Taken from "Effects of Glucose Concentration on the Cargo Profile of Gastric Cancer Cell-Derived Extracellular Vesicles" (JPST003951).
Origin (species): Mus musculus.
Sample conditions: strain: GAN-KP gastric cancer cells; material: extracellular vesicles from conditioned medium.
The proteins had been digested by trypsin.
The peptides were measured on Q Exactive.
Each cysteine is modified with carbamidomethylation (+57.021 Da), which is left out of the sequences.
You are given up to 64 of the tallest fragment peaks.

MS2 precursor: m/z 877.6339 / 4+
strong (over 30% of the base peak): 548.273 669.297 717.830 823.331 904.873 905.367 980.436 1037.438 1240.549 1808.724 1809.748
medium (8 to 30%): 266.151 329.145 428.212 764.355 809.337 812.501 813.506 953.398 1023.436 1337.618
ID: VYREEEEEEEEGHYPPAPPPYSETDSQASR (0.90)
Calculated monoisotopic mass: 3506.5022 Da | Precursor error: +1.2 ppm | Bonds covered: 9 of 29 | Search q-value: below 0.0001 | Organism: Mus musculus
Labelled peaks:
mz,ion
266.151,PPA internal
548.273,b4
669.297,y12++
717.830,y13++
764.355,y7
823.331,b13++
904.873,b14++
905.367,b14++ 13C
953.398,b15++
980.436,y9
1037.438,b17++
1240.549,y11
1337.618,y12
1808.724,b14